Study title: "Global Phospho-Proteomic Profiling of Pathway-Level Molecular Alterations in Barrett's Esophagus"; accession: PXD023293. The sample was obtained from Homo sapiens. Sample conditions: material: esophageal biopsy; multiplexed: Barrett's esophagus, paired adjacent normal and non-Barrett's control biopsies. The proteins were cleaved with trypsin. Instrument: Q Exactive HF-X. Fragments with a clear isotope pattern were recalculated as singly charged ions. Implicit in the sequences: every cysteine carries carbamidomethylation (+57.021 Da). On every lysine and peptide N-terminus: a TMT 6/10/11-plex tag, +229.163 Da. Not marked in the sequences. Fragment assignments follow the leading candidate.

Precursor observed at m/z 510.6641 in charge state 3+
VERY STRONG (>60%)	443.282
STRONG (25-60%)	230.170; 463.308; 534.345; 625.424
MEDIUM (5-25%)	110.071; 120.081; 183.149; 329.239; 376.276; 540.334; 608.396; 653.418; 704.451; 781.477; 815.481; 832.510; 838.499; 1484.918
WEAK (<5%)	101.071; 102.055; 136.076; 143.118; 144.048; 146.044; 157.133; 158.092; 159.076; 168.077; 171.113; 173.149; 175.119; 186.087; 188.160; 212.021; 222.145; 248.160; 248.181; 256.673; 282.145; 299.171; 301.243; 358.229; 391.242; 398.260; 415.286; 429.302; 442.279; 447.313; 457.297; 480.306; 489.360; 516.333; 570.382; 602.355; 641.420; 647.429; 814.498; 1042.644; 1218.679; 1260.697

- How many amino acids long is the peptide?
  10 residues.

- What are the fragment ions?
  376.276: y1 +K
463.308: y2 +S
329.239: b1 +V
457.297: b3 +GA
570.382: b4 +L
534.345: b8++
301.243: a1
429.302: a3
230.170: tag ion

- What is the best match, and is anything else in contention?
  VGALRIIDSK
Estimated probability: 98%
Competing matches: -